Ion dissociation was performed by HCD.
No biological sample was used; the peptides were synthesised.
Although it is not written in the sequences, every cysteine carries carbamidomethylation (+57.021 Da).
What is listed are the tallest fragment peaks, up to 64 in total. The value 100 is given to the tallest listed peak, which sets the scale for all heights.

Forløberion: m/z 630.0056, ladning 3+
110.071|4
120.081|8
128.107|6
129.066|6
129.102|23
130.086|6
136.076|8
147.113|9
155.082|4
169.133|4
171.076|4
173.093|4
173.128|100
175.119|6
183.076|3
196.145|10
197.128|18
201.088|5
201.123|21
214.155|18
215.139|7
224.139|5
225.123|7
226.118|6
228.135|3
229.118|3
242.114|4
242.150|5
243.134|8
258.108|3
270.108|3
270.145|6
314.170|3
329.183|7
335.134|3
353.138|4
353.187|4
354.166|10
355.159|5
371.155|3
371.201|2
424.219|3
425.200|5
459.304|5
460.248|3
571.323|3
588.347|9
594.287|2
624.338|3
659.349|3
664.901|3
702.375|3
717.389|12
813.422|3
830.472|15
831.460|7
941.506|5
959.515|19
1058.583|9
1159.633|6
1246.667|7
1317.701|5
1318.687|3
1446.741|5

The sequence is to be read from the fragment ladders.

Precursor: m/z 630.0056; charge: 3+; neutral mass: 1886.995 Da.

In the y series, reading runs from the C-terminus and begins at water plus a proton (19.018):
y1 147.113: +128.095 = K
y 459.304: +312.191 = possibly R + R
y 588.347: +129.043 = E
y 717.389: +129.042 = E
y 830.472: +113.083 = L/I
y 959.515: +129.043 = E
y 1058.583: +99.068 = V
y 1159.633: +101.050 = T
y 1246.667: +87.034 = S
y 1317.701: +71.034 = A
y 1446.741: +129.040 = E
Intact peptide (MH+) less the final y ion: 441.26 = an open gap

b series, read from the N-terminus, beginning at a proton (1.007):
b2 201.123: +200.116 = perhaps L/I + S, or T + V (order unknown)
b3 329.183: +128.060 = Q

Across the two ladders, b 329.183 to the complement of y 1446.741: 113.09 = L/I

The steps fix {200.116}QLEASTVELEE{312.191}K, where a mass stands for residues that they leave open. Mass does not tell L from I, so L stands for either.

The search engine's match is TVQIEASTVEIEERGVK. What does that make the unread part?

TV weighs 200.116, for the gap of 200.116.
RGV weighs 312.191, for the gap of 312.191.
Calculated mass 1886.995 Da; observed 1886.995 Da.

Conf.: 99%
Identified fragments: y1-H2O (129.102), y1-NH3 (130.086), y1 (147.113), EA-CO internal (173.093), a2 (173.128), EA-H2O internal (183.076), EA internal (201.088), b2 (201.123), QI-CO internal (214.155), IE-CO internal (215.139), IE-H2O internal (225.123), VQ internal (228.135), VE internal (229.118), QI internal (242.150), IE internal (243.134), IEA internal (314.170), b3 (329.183), y4 (459.304), y5-NH3 (571.323), y5 (588.347), y12^2+ (659.349), y6 (717.389), y7 (830.472), y8-H2O (941.506), y8 (959.515), y9 (1058.583), y10 (1159.633), y11 (1246.667), y12 (1317.701), y13 (1446.741)